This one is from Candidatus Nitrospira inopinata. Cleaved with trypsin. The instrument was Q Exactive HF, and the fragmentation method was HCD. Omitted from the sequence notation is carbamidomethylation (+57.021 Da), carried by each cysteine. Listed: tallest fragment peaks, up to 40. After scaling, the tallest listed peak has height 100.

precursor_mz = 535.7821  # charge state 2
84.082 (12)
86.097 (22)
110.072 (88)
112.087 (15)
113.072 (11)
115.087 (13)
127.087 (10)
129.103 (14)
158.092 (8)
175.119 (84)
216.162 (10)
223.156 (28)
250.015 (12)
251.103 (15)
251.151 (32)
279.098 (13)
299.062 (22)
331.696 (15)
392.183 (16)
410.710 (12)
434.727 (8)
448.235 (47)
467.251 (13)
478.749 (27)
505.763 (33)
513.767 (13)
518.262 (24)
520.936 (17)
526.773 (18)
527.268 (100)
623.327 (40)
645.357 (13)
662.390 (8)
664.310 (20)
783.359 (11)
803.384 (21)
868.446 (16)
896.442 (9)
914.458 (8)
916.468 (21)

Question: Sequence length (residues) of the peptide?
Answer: Residues: 8.

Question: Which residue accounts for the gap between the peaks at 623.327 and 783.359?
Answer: The observed gap, 160.032, agrees with the residue mass of cysteine (C) with carbamidomethylation, 160.031.

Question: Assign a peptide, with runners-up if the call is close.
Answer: HLRTDCIR
Match confidence: 0.99

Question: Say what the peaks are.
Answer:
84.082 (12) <n/a>
86.097 (22) <immonium L/I>
110.072 (88) <immonium H>
112.087 (15) <immonium R-NH3>
113.072 (11) <n/a>
115.087 (13) <n/a>
127.087 (10) <n/a>
129.103 (14) <n/a>
158.092 (8) <y1-NH3>
175.119 (84) <y1>
216.162 (10) <n/a>
223.156 (28) <a2>
250.015 (12) <n/a>
251.103 (15) <n/a>
251.151 (32) <b2>
279.098 (13) <n/a>
299.062 (22) <n/a>
331.696 (15) <n/a>
392.183 (16) <b6^2>
410.710 (12) <y6^2>
434.727 (8) <n/a>
448.235 (47) <y3>
467.251 (13) <y7^2>
478.749 (27) <n/a>
505.763 (33) <n/a>
513.767 (13) <n/a>
518.262 (24) <n/a>
520.936 (17) <n/a>
526.773 (18) <parent-H2O^2>
527.268 (100) <parent-NH3^2>
623.327 (40) <b5>
645.357 (13) <n/a>
662.390 (8) <n/a>
664.310 (20) <y5>
783.359 (11) <b6>
803.384 (21) <y6-NH3>
868.446 (16) <a7>
896.442 (9) <b7>
914.458 (8) <n/a>
916.468 (21) <y7-NH3>

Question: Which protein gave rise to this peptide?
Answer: Amine oxidase, flavin-containing (NITINOP_0921, A0A0S4KRQ6), residues 353 to 360.

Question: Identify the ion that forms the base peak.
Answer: That peak, m/z 527.268, is parent-NH3^2: the whole peptide after loss of ammonia.

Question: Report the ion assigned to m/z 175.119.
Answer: For m/z 175.119, the assignment is y1: the last residue (R), charge 1+.

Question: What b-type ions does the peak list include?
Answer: b2, b5, b6 and b7.